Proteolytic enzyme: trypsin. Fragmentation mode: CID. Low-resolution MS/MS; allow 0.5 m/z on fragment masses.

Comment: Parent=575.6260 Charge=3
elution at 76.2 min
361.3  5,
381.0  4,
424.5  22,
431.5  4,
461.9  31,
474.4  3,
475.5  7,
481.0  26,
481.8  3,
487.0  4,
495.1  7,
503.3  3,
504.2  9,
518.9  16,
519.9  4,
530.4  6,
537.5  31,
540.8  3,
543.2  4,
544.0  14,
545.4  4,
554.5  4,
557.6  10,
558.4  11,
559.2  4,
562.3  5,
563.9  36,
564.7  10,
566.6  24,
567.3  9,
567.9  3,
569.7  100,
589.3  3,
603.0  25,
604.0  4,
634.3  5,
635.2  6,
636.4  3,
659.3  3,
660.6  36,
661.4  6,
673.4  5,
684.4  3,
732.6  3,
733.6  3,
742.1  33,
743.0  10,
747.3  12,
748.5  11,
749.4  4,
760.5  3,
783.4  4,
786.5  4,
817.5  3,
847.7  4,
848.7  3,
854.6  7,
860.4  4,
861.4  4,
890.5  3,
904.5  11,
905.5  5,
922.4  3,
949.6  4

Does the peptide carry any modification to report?
Negative.

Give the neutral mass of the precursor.
Neutral mass = 3 × (m/z − 1.00728) = 1723.856 Da.

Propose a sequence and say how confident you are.
QNYDMLLSTEVQKR
ID confidence: secure

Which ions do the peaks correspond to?
y4 530.4; y5 659.3; y6 760.5; y7 2+ 424.5; y8 2+ 481.0; y9 2+ 537.5; y10 2+ 603.0; y11 2+ 660.6; y12 2+ 742.1; b4-NH3 504.2; b5-H2O 634.3; b6-H2O 747.3; p-H2O 3+ 569.7

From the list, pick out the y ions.
y4, y5, y6, y7, y8, y9, y10, y11 and y12.

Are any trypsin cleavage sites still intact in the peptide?
missed=1; after K13.

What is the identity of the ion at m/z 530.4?
The peak at m/z 530.4 is assigned to y4, which represents the last 4 residues (VQKR), charge 1+.

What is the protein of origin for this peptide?
AN1-type zinc finger protein 6 (A0A8W8P276), residues 63 to 76.